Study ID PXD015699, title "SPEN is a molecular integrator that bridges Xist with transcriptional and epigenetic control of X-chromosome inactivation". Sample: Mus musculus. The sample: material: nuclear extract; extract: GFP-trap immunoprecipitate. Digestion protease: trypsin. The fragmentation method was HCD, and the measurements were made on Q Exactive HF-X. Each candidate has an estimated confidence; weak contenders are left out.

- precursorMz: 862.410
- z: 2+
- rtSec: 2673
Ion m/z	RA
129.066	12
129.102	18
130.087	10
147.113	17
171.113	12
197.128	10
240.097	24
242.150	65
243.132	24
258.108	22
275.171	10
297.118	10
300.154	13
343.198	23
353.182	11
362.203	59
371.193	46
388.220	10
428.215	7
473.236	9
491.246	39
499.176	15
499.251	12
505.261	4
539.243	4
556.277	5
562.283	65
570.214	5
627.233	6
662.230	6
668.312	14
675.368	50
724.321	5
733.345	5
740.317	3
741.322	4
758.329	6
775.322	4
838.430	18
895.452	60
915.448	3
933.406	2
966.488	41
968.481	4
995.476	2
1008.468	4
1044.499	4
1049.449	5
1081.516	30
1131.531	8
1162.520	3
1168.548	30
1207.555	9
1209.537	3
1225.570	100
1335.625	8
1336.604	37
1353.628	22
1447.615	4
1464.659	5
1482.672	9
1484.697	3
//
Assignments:
y1: 147.11
y2: 275.17
y3: 362.20
y4: 491.25
y5: 562.28
y6: 675.37
y7: 838.43
y8: 895.45
y9: 966.49
y10: 1081.52
y11: 1168.55
y12: 1225.57
y13: 1353.63
y14: 1482.67
b2: 129.07
b3: 242.15
b4: 371.19
b5: 499.25
b6: 556.28
b8: 758.33
b11: 1049.45
y1-H2O: 129.10
y1-NH3: 130.09
y4-H2O: 473.24
y12-H2O: 1207.56
y13-H2O: 1335.63
y13-NH3: 1336.60
y13-H2O^2: 668.31
y14-H2O: 1464.66
b4-H2O: 353.18
b6-NH3: 539.24
b8-H2O: 740.32
a4: 343.20
int. GL: 171.11
int. EQ-H2O: 240.10
int. LE: 243.13
int. EQ: 258.11
int. GLE: 300.15
int. GLEQ: 428.22
Sequences that fit:
- AGLEQGSDAGYLAESQK	99%
PTMs: none
Monoisotopic mass: 1722.8061 Da
Intensity explained: 88%
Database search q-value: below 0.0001
Protein: Trifunctional enzyme subunit alpha, mitochondrial (Hadha, Q8BMS1)
Residues: 310-326
Protein's organism: Mus musculus
Precursor neutral mass: 1722.805 Da